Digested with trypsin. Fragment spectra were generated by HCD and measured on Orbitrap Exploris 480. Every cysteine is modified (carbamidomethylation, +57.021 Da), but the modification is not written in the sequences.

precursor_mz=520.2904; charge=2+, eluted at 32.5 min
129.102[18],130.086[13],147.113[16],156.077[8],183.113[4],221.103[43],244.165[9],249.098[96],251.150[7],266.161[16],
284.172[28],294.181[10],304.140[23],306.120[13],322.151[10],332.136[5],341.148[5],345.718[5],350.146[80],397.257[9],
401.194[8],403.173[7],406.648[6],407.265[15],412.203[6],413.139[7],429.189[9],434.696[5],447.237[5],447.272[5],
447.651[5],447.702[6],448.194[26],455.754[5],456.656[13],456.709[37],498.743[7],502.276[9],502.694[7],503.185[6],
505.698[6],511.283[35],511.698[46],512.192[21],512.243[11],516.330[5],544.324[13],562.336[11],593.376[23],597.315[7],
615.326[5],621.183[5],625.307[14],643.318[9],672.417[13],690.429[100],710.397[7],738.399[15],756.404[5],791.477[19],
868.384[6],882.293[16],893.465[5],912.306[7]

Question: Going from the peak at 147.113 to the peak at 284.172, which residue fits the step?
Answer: Gap 137.059: histidine (H), residue mass 137.059.

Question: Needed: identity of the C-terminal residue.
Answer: Lysine [K].

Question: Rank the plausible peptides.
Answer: (-17.03)-QHTPPVLHK
Match probability: 0.99
Alternatives: n/a

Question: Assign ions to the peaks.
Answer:
- y_1-H2O, 129.102
- y_1-NH3, 130.086
- y_1, 147.113
- a_2, 221.103
- b_2, 249.098
- internal LH, 251.150
- y_2-H2O, 266.161
- y_2, 284.172
- internal PPV, 294.181
- a_3, 322.151
- b_3-H2O, 332.136
- y_6²⁺, 345.718
- b_3, 350.146
- y_3, 397.257
- internal PPVL, 407.265
- b_4-H2O, 429.189
- b_8²⁺, 447.237
- internal PVLH, 447.272
- parent-H2O²⁺, 511.283
- internal PPVLH, 544.324
- y_5, 593.376
- a_6, 615.326
- b_6-H2O, 625.307
- b_6, 643.318
- y_6, 690.429
- b_7-H2O, 738.399
- b_7, 756.404
- y_7, 791.477
- b_8, 893.465

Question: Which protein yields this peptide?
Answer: Ataxin-2-like protein (LOC113495904, A0A7E5VQT9), residues 494 to 502.

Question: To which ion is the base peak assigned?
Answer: Peak m/z 690.429 -> y_6: the last 6 residues (PPVLHK), charge 1+.

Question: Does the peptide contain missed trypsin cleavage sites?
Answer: No site was missed.

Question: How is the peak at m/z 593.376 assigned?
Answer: Identity of m/z 593.376: y_5 - the last 5 residues (PVLHK), charge 1+.